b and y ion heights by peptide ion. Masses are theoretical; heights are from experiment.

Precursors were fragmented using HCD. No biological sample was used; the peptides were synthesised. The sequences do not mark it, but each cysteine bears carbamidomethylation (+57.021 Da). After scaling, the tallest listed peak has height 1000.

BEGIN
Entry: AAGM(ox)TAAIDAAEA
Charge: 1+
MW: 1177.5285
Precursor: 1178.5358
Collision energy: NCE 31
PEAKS
519.2231; 1000 = b6+
590.2603; 904 = b7+
448.1860; 589 = b5+
818.3713; 479 = b9+
347.1384; 425 = b4+
703.3444; 384 = b8+
END

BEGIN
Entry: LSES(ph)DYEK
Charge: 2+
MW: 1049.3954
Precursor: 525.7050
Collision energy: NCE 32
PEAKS
937.3187; 1000 = y7+
439.2187; 640 = y3+
201.1234; 610 = b2+
147.1128; 570 = y1+
276.1554; 310 = y2+
554.2457; 280 = y4+
721.2440; 220 = y5+
END

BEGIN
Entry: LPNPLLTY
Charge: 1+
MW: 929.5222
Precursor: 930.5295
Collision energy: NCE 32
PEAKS
535.3239; 1000 = b5+
422.2398; 690 = b4+
325.1870; 640 = b3+
606.3497; 640 = y5+
211.1441; 530 = b2+
648.4079; 480 = b6+
749.4556; 120 = b7+
396.2129; 110 = y3+
817.4454; 110 = y7+
END

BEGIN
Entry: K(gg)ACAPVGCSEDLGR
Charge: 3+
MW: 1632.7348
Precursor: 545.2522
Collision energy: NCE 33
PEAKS
545.2501; 1000 = b4+
893.3782; 820 = y8+
676.3260; 700 = y6+
345.2245; 280 = y3+
460.2514; 280 = y4+
589.2940; 240 = y5+
836.3567; 220 = y7+
321.6550; 200 = b5++
741.3712; 160 = b6+
232.1404; 120 = y2+
798.3927; 120 = b7+
642.3028; 100 = b5+
992.4466; 100 = y9+
418.6820; 90 = y7++
474.2129; 80 = b3+
175.1190; 60 = y1+
273.1287; 50 = b4++
314.1823; 50 = b2+
371.1892; 30 = b6++
1089.4994; 30 = y10+
END

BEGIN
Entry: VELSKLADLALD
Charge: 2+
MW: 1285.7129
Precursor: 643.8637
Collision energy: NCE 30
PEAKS
1040.5986; 1000 = b10+
229.1183; 860 = b2+
247.1288; 750 = y2+
856.4775; 280 = b8+
969.5615; 250 = b9+
741.4505; 230 = b7+
134.0448; 200 = y1+
1058.6093; 190 = y10+
485.2844; 180 = b9++
429.2344; 120 = b4+
945.5251; 110 = y9+
428.7424; 90 = b8++
670.4134; 80 = b6+
END

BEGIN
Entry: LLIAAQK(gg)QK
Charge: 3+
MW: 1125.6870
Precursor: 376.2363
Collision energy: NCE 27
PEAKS
787.4421; 1000 = y6+
716.4050; 810 = y5+
227.1754; 600 = b2+
517.3093; 460 = y3+
645.3679; 240 = y4+
394.2247; 140 = y6++
275.1714; 130 = y2+
147.1128; 110 = y1+
450.7667; 110 = y7++
340.2595; 100 = b3+
358.7061; 90 = y5++
411.2966; 90 = b4+
900.5261; 40 = y7+
482.3337; 20 = b5+
END

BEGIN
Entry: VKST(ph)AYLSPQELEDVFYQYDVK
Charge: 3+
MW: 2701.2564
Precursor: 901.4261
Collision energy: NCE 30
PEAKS
962.4618; 1000 = y7+
815.3934; 610 = y6+
930.4332; 490 = b8+
1305.5997; 480 = y10+
1176.5571; 460 = y9+
652.3301; 300 = y5+
843.4012; 300 = b7+
642.7972; 270 = b11++
1061.5303; 270 = y8+
524.2715; 240 = y4+
1418.6838; 220 = y11+
886.9225; 210 = y14++
361.2082; 180 = y3+
246.1812; 170 = y2+
1284.5872; 170 = b11+
147.1128; 130 = y1+
730.3171; 110 = b6+
821.3740; 110 = b14++
1155.5446; 100 = b10+
578.2759; 90 = b10++
END

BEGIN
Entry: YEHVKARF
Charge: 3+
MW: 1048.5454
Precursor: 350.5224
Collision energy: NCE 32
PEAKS
521.3195; 1000 = y4+
620.3879; 1000 = y5+
393.2245; 622 = y3+
379.2270; 378 = y6++
443.7483; 135 = y7++
322.1874; 108 = y2+
430.1721; 81 = b3+
166.0863; 54 = y1+
END

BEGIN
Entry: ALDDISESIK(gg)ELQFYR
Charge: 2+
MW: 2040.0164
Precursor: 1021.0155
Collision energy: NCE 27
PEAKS
1513.7645; 1000 = y11+
1097.5739; 940 = y7+
1297.6899; 820 = y9+
415.1823; 810 = b4+
855.4359; 600 = y6+
613.3093; 460 = y4+
485.2507; 440 = y3+
1426.7325; 380 = y10+
726.3933; 360 = y5+
1210.6578; 340 = y8+
528.2664; 280 = b5+
928.9549; 260 = y14++
338.1823; 230 = y2+
175.1190; 180 = y1+
757.3859; 180 = y11++
813.9279; 130 = y12++
831.3730; 120 = b8+
871.4414; 120 = y13++
1186.5950; 120 = b10+
185.1284; 110 = b2+
615.2985; 110 = b6+
744.3410; 110 = b7+
300.1554; 100 = b3+
1428.7217; 100 = b12+
1315.6376; 80 = b11+
1556.7803; 70 = b13+
1626.8486; 70 = y12+
944.4571; 60 = b9+
1856.9025; 40 = y14+
649.3486; 30 = y9++
985.4969; 30 = y15++
1741.8755; 30 = y13+
1866.9120; 30 = b15+
713.8699; 20 = y10++
1703.8486; 20 = b14+
605.8326; 10 = y8++
END

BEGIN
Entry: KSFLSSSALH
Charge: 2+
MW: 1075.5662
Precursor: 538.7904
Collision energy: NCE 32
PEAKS
156.0768; 1000 = y1+
601.2940; 290 = y6+
948.4785; 280 = y9+
269.1608; 170 = y2+
861.4465; 170 = y8+
921.5040; 160 = b9+
714.3781; 140 = y7+
808.4199; 120 = b8+
514.2620; 90 = y5+
216.1343; 70 = b2+
340.1979; 50 = y3+
427.2299; 50 = y4+
476.2867; 40 = b4+
363.2027; 30 = b3+
563.3188; 20 = b5+
737.3828; 20 = b7+
650.3508; 10 = b6+
END

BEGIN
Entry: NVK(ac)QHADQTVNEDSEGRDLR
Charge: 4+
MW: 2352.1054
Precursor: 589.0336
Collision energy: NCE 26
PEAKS
714.0053; 1000 = y18+++
288.2030; 270 = y2+
595.7734; 260 = y10++
214.1186; 100 = b2+
645.3077; 80 = y11++
695.8315; 80 = y12++
747.0281; 80 = y19+++
614.6172; 60 = y16+++
416.7172; 50 = y7++
657.3035; 50 = y17+++
759.8608; 50 = y13++
817.3743; 50 = y14++
852.8928; 50 = y15++
921.4222; 50 = y16++
384.2242; 30 = b3+
532.7596; 30 = b9++
538.7520; 30 = y9++
474.2307; 20 = y8++
308.6799; 10 = y5++
418.2065; 10 = b7++
482.2358; 10 = b8++
689.3105; 10 = b18+++
835.4057; 10 = b7+
END

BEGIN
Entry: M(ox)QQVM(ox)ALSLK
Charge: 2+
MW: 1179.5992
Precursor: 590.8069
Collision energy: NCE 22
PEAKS
905.5125; 1000 = y8+
777.4539; 700 = y7+
276.1013; 690 = b2+
347.2289; 620 = y3+
678.3855; 470 = y6+
404.1598; 350 = b3+
834.3848; 280 = b7+
503.2282; 230 = b4+
531.3501; 210 = y5+
147.1128; 160 = y1+
260.1969; 150 = y2+
460.3130; 140 = y4+
1033.5710; 100 = y9+
650.2637; 90 = b5+
721.3008; 90 = b6+
921.4169; 80 = b8+
1034.5009; 70 = b9+
517.2892; 40 = y9++
453.2599; 30 = y8++
END

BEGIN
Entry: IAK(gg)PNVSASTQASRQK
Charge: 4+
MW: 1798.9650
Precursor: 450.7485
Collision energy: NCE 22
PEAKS
532.2782; 1000 = y10++
488.7621; 620 = y9++
453.2436; 310 = y8++
539.2885; 160 = y14+++
562.9676; 150 = y15+++
687.3602; 150 = y13++
458.5759; 130 = y13+++
638.3621; 120 = b5+
369.2189; 100 = b6++
581.8124; 100 = y11++
412.7349; 80 = b7++
427.2664; 80 = b3+
185.1284; 70 = b2+
737.4304; 60 = b6+
147.1128; 40 = y1+
409.7276; 40 = y7++
589.3416; 40 = y5+
388.2107; 30 = y11+++
319.6847; 20 = b5++
426.2250; 20 = y12+++
448.2534; 20 = b8++
518.3045; 20 = y4+
551.9604; 20 = b15+++
638.8339; 20 = y12++
717.4002; 20 = y6+
END